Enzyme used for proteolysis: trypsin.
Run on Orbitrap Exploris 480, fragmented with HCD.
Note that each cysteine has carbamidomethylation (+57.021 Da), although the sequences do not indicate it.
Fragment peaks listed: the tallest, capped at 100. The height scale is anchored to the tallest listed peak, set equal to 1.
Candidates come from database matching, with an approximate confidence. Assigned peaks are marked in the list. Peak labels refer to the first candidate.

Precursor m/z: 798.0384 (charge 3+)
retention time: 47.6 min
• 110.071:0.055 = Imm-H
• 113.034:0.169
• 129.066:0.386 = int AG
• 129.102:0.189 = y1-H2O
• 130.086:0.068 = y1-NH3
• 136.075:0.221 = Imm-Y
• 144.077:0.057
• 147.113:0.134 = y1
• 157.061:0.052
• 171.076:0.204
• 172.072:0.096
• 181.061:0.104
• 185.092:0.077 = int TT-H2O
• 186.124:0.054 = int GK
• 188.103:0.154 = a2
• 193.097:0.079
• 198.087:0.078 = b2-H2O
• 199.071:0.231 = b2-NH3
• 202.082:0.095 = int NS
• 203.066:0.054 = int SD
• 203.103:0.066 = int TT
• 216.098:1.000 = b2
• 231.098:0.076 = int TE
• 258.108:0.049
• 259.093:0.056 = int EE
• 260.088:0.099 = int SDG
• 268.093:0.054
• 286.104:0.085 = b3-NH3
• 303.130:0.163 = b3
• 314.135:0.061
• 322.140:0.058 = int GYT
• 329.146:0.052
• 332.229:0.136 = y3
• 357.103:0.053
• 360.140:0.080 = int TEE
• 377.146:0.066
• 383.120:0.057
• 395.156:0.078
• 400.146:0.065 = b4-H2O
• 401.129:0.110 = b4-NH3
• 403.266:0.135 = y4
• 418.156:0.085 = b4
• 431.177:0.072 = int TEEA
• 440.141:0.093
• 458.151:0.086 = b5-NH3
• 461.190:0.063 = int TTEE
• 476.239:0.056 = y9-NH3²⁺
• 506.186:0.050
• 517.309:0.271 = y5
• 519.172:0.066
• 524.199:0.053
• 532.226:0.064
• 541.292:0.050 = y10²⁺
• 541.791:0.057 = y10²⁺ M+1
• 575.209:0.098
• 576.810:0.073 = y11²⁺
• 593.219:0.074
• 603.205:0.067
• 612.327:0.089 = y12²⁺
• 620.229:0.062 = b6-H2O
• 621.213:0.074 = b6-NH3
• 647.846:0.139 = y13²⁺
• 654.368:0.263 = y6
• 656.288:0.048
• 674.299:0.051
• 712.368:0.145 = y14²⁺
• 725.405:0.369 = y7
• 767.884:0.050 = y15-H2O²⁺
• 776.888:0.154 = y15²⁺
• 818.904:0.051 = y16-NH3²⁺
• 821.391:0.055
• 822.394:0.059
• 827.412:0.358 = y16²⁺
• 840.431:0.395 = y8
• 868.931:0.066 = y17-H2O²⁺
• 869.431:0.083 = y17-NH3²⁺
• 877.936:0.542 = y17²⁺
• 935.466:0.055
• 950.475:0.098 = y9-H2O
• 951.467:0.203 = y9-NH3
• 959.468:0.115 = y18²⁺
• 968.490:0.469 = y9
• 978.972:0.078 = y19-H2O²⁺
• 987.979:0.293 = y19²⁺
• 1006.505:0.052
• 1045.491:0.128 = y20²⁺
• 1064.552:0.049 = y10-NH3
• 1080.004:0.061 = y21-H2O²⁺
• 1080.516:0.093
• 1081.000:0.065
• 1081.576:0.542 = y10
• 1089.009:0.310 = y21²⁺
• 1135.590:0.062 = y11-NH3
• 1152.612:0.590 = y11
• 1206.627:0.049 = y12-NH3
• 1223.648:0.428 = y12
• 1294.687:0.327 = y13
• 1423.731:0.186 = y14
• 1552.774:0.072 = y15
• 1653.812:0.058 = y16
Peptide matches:
* TNSDGYTTEEAAALQDAHNAGKK | 99%
Molecular formula: C98H154N30O40; Error: -0.2 ppm; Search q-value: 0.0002; Neutral mass: 2391.093 Da; Residues whose order the peaks leave open: T1-N2, G21-K22